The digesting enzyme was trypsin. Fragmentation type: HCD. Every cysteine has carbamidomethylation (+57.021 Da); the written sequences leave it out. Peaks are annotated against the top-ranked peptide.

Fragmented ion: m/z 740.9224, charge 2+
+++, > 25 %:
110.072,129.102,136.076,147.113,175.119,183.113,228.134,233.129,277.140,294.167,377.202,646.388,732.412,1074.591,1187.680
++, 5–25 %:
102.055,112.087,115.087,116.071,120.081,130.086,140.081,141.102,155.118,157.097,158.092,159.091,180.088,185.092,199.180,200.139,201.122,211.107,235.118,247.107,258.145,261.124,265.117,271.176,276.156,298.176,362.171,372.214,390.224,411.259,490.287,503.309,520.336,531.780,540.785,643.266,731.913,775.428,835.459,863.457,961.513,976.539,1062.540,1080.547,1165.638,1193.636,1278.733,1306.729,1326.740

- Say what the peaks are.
  175.119 is y1+, 646.388 is y6+, 775.428 is y7+, 961.513 is y8+, 1074.591 is y9+, 1187.680 is y10+, 294.167 is b2+, 520.336 is b4+, 835.459 is b6+, 1080.547 is b9+, 540.785 is b9++, 1193.636 is b10+, 1306.729 is b11+, 158.092 is y1-NH3+, 271.176 is y2-NH3+, 1326.740 is y11-NH3+, 276.156 is b2-H2O+, 277.140 is b2-NH3+, 390.224 is b3-NH3+, 503.309 is b4-NH3+, 1062.540 is b9-H2O+, 531.780 is b9-H2O++, 1278.733 is a11+, 731.913 is p-H2O++, 732.412 is p-NH3++, 183.113 is internal-SL-H2O, 201.122 is internal-SL, 102.055 is imm(E), 110.072 is imm(H), 112.087 is imm(R-NH3), 159.091 is imm(W)

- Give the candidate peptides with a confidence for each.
  HRILWESASLLR (99%)

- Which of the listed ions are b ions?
  b2, b4, b6, b9, b10 and b11.

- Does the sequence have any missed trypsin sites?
  The enzyme failed to cut after R2, giving a count of 1.